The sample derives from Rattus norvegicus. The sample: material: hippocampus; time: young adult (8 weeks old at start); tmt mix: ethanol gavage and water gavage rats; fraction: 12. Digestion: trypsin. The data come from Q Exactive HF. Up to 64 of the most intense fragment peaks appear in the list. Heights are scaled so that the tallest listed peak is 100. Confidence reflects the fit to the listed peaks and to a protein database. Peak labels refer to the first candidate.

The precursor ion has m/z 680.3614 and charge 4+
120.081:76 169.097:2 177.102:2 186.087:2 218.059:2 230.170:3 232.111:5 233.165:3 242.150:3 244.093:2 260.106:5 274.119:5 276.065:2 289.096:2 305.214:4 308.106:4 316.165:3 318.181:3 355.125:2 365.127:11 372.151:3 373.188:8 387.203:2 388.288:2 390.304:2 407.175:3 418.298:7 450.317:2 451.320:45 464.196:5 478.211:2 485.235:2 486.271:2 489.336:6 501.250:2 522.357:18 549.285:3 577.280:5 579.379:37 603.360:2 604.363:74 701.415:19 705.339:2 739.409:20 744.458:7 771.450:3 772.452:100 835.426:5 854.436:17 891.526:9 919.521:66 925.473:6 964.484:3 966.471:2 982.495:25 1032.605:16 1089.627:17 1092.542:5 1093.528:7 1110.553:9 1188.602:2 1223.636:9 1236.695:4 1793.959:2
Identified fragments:
mz,ion
451.320,y1+
522.357,y2+
579.379,y3+
739.409,y4+
854.436,y5+
925.473,y6+
982.495,y7+
1110.553,y8+
1223.636,y9+
418.298,b1+
489.336,b2+
604.363,b3+
701.415,b4+
772.452,b5+
919.521,b6+
1032.605,b7+
1089.627,b8+
1236.695,b9+
1793.959,b14+
964.484,y7-H2O+
1092.542,y8-H2O+
1093.528,y8-NH3+
390.304,a1+
744.458,a5+
891.526,a6+
169.097,internal PA
186.087,internal QG
218.059,internal C(+57.02)G
232.111,internal C(+57.02)V-CO
242.150,internal LQ
244.093,internal GAD
260.106,internal C(+57.02)V
276.065,internal DC(+57.02)
289.096,internal C(+57.02)GA
308.106,internal FC(+57.02)
316.165,internal PAF
318.181,internal FIG
365.127,internal GFC(+57.02)
372.151,internal QGAD
373.188,internal C(+57.02)VL
407.175,internal FC(+57.02)V
464.196,internal GFC(+57.02)V
478.211,internal IGFC(+57.02)
486.271,internal PAFIG
501.250,internal C(+57.02)VLQ
120.081,immonium F
305.214,whole tag
Peptide: (+304.21)-LADPAFIGFC(+57.02)VLQGADC(+57.02)GAK(+304.21) 0.99
Formula: C109[13C]14H194N26[15N]4O34S2
Mass error: -0.0 ppm
Protein: UDP-N-acetylhexosamine pyrophosphorylase-like protein 1 (Uap1l1, B5DEH4)
Position in protein: 262-281
Taxon: Rattus norvegicus
Order taken from the database: C10-V11